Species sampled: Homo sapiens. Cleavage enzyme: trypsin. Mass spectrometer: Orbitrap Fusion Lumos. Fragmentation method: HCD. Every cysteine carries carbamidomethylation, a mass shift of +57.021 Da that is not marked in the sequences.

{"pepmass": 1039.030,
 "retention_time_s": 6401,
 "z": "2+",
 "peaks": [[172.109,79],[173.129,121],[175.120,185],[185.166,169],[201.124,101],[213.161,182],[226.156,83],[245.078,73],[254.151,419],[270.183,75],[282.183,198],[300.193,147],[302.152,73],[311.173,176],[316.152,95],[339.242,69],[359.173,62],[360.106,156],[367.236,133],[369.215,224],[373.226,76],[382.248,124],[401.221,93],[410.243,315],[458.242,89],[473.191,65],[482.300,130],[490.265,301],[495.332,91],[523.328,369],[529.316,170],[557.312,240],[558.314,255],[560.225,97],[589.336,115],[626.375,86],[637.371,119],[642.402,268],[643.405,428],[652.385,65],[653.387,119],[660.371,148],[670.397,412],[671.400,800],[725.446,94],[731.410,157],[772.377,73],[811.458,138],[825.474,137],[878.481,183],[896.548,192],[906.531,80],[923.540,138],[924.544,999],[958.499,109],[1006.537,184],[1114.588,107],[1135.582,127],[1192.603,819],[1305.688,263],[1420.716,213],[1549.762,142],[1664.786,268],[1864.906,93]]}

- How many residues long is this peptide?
  Its length is 19 residues.

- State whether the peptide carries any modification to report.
  Nope.

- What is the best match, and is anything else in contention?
  1) VLSIDEDIGEQFAAVSLDR (almost certain)

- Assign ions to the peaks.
  175.120 y1; 185.166 a2; 213.161 b2; 282.183 b3-18; 300.193 b3; 316.152 int(SID); 360.106 int(DED); 473.191 int(IDED); 490.265 y4; 589.336 y5; 660.371 y6; 731.410 y7; 772.377 b7; 878.481 y8; 1006.537 y9; 1135.582 y10; 1192.603 y11; 1305.688 y12; 1420.716 y13; 1549.762 y14; 1664.786 y15; 1864.906 y17

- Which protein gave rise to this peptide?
  Laminin subunit alpha-5 (LAMA5, O15230), residues 2817 to 2835.

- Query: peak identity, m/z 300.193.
  The annotation at m/z 300.193 is b3, which stands for the first 3 residues (VLS), charge 1+.